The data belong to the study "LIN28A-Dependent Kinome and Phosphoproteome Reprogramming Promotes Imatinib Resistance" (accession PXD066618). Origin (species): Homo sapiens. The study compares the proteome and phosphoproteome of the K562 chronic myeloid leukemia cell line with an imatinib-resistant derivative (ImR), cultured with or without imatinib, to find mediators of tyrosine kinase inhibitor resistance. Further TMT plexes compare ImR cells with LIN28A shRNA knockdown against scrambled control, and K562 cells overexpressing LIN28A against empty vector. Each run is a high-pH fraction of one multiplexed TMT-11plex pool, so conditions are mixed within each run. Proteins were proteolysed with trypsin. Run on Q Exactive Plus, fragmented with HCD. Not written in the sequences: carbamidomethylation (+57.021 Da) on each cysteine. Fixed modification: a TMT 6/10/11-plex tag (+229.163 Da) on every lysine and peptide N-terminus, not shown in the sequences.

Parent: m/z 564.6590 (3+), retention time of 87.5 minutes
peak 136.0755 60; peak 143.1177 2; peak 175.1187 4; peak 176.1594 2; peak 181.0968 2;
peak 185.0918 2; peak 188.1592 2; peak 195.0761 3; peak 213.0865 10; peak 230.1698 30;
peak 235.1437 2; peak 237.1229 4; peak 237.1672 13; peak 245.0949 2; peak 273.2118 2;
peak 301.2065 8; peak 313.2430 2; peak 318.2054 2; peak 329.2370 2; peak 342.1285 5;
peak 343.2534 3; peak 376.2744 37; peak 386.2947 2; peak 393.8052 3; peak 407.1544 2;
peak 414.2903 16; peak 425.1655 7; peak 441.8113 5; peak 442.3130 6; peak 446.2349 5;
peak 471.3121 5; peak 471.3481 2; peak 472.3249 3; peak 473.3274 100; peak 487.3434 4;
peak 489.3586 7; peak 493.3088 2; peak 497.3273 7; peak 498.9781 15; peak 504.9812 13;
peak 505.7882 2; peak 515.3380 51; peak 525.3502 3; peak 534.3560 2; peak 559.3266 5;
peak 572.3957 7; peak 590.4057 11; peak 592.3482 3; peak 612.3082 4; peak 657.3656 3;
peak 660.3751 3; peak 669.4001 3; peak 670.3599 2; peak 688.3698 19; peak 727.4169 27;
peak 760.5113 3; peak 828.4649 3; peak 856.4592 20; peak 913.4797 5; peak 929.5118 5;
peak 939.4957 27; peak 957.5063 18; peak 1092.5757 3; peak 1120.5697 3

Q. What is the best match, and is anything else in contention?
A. VTEEPM[+15.9949]GITLK 0.99

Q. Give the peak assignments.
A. 376.27 = y1; 489.36 = y2; 590.41 = y3; 760.51 = y5; 329.24 = b1; 559.33 = b3; 688.37 = b4; 471.35 = y2-H2O; 572.40 = y3-H2O; 670.36 = b4-H2O; 660.38 = a4; 230.17 = cleaved tag

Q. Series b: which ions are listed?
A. b1, b3 and b4.

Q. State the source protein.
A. 55 kDa erythrocyte membrane protein (MPP1, Q00013), residues 77 to 87.

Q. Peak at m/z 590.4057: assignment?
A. It is y3 at m/z 590.4057: the last 3 residues (TLK), charge 1+.

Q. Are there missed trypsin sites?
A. No site was missed.